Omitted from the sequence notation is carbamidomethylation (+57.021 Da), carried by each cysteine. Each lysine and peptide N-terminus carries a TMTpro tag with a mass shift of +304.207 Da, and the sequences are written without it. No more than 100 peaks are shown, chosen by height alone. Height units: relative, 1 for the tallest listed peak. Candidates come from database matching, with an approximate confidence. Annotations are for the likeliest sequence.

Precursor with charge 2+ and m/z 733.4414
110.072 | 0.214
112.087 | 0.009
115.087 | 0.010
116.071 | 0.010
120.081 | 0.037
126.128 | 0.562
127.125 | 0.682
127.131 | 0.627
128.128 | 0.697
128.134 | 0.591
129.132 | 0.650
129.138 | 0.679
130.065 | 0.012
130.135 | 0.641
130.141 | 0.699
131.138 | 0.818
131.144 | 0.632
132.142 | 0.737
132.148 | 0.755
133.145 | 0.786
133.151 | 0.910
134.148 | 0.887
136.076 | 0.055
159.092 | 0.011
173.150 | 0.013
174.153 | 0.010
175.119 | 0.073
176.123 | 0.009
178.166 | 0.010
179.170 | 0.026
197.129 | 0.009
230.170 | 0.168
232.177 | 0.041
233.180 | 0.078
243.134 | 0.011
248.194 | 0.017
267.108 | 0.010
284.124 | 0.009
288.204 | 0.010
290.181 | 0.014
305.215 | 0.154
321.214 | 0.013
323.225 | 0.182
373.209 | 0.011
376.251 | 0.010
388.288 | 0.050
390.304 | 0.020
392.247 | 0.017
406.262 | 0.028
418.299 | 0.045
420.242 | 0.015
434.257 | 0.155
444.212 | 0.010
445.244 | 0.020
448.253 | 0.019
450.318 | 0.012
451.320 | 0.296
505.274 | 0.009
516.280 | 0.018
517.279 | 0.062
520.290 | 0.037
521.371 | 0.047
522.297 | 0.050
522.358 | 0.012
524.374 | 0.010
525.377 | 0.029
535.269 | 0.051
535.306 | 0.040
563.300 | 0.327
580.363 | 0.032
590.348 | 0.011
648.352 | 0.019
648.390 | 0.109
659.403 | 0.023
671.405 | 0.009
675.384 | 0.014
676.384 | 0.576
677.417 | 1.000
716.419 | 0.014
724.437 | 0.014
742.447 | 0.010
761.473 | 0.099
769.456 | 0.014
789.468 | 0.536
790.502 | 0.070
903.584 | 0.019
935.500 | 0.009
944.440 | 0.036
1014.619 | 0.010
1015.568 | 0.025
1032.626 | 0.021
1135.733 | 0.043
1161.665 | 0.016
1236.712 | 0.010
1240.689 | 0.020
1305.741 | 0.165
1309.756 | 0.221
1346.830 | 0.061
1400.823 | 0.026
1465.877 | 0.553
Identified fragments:
451.320  y1 +K
580.363  y2 +E
677.417  y3 +P
790.502  y4 +L
903.584  y5 +L
1032.626  y6 +E
434.257  b1 +E
563.300  b2 +E
676.384  b3 +L
789.468  b4 +L
1015.568  b6 +PE
659.403  y3-H2O
1014.619  y6-H2O
406.262  a1
535.306  a2
648.390  a3
761.473  a4
724.437  precursor-H2O^2
1465.877  precursor
243.134  int. EL
305.215  intact tag
126.128  reporter
127.125  reporter
127.131  reporter
128.128  reporter
128.134  reporter
129.132  reporter
129.138  reporter
130.135  reporter
130.141  reporter
131.138  reporter
131.144  reporter
132.142  reporter
132.148  reporter
133.145  reporter
133.151  reporter
134.148  reporter
Putative IDs:
- EELLPEK - 0.50
- EELIPEK - 0.50
I/L variants: identical fragment masses.
Observed mass: 1464.868 Da

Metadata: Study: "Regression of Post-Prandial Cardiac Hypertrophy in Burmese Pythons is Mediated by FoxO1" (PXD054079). Organism(s): Python bivittatus. Conditions of this sample: material: heart ventricle tissue; mixed: pooled feeding timepoints (TMT multiplex). The digest was prepared with trypsin. Instrument = Q Exactive HF-X. These are deconvoluted peaks, so an ion of higher charge, the precursor included, can appear at its 1+ m/z.